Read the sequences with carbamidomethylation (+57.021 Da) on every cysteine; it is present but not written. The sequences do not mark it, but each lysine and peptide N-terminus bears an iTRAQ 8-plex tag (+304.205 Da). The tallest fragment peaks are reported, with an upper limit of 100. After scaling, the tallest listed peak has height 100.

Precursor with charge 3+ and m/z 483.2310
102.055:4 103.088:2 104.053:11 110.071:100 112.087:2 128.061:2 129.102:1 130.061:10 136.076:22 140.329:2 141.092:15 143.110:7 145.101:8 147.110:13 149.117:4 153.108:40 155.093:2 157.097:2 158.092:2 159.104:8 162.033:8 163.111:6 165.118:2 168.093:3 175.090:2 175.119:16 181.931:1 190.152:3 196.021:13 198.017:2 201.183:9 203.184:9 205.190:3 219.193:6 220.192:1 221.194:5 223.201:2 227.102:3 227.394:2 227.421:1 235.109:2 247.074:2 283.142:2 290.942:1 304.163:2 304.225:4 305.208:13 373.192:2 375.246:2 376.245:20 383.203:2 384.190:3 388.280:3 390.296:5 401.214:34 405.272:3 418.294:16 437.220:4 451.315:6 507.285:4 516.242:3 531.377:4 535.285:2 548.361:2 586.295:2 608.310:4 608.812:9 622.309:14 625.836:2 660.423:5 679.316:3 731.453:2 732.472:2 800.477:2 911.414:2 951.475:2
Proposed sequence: AMDFYDPER 99%
Share of listed intensity explained: 26%; Bond coverage: 8 of 8; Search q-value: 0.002; Precursor neutral mass: 1446.671 Da
Annotation:
102.06 immonium E
104.05 immonium M
112.09 immonium R-NH3
136.08 immonium Y
158.09 y_1-NH3
175.12 y_1
304.16 y_2
376.25 b_1
383.20 y_3-H2O
384.19 y_3-NH3
401.21 y_3
507.29 b_2
516.24 y_4
622.31 b_3
679.32 y_5

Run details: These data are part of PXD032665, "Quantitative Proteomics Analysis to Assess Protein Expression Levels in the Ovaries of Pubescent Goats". Organism(s): Capra hircus. Sample details: strain: Anhui white goat; material: ovary; itraq mix: prepubertal and pubertal ovaries. Proteins were proteolysed with trypsin. Instrument | Q Exactive HF.